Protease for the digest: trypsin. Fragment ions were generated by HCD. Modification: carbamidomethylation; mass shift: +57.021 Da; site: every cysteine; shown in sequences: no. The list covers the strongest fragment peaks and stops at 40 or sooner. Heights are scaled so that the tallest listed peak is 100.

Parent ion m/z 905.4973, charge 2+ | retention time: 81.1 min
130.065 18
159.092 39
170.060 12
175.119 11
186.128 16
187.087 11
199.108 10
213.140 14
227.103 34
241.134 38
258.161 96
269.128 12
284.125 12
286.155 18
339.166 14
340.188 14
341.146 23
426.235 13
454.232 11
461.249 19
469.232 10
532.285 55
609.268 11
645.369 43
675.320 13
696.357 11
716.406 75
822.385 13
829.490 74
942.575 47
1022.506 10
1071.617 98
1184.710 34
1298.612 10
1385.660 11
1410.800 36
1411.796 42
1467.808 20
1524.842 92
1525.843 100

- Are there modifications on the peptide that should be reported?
  No, there is none to report.

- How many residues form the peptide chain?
  Number of residues: 17.

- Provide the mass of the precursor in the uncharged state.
  1808.980 Da [(m/z − 1.00728) × 2].

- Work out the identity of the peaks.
  175.119: y1 +R; 461.249: y4 +TNA; 532.285: y5 +A; 645.369: y6 +I; 716.406: y7 +A; 829.490: y8 +L; 942.575: y9 +L; 1071.617: y10 +E; 1184.710: y11 +I; 1410.800: y13 +PE; 1467.808: y14 +G; 1524.842: y15 +G; 286.155: b2 +WV; 258.161: a2; 199.108: PE-28 internal; 227.103: PE internal; 284.125: GPE internal; 340.188: PEI internal; 341.146: GGPE internal; 469.232: PEIE internal; 159.092: immonium W; 1411.796: y13 iso1; 1525.843: y15 iso1

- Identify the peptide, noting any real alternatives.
  WVGGPEIELLAIATNAR
Confidence: 0.99

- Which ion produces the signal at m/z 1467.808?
  Identity of m/z 1467.808: y14 - the last 14 residues (GPEIELLAIATNAR), charge 1+.